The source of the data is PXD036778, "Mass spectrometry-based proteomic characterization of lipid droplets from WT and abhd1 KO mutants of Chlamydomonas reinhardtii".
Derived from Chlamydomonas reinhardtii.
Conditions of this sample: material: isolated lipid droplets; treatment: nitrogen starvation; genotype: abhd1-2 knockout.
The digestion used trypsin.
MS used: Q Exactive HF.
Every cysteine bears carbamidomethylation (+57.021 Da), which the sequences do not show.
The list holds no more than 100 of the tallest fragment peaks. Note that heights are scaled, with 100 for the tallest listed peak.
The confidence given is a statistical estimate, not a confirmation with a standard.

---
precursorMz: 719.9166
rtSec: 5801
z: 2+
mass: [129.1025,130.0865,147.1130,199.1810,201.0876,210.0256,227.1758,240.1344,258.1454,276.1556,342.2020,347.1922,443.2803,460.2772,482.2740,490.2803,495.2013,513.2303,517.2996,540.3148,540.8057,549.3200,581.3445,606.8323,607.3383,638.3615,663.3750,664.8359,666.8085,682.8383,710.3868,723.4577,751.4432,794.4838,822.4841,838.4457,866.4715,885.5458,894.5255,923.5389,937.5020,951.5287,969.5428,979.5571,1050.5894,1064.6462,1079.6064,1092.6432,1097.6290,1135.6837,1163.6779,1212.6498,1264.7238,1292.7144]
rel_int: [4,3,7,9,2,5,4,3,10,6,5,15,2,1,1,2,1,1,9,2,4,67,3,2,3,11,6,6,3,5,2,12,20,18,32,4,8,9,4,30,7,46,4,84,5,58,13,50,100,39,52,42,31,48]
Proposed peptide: LLDPDRLVGIAEK
Assignment confidence: high, 99%
Modifications: none | Precursor error: -0.3 ppm | From protein: Cytochrome c oxidase polypeptide II (cox2a, Q9AU05) | Precursor neutral mass: 1437.819 Da
Fragment ions: y1-H2O 129.1025, y1-NH3 130.0865, y1 147.1130, a2 199.1810, int AE 201.0876, b2 227.1758, y2-H2O 258.1454, y2 276.1556, b3 342.2020, y3 347.1922, y8++ 443.2803, y4 460.2772, int PDRL 482.2740, b9++ 490.2803, y5 517.2996, y10-H2O++ 540.3148, y10-NH3++ 540.8057, y10++ 549.3200, int PDRLV 581.3445, y11++ 606.8323, int PDRLVG 638.3615, y12++ 663.3750, b6 710.3868, y8 885.5458, b9 979.5571, a10 1064.6462, b10 1092.6432, y10 1097.6290, a11 1135.6837, b11 1163.6779, y11 1212.6498, a12 1264.7238, b12 1292.7144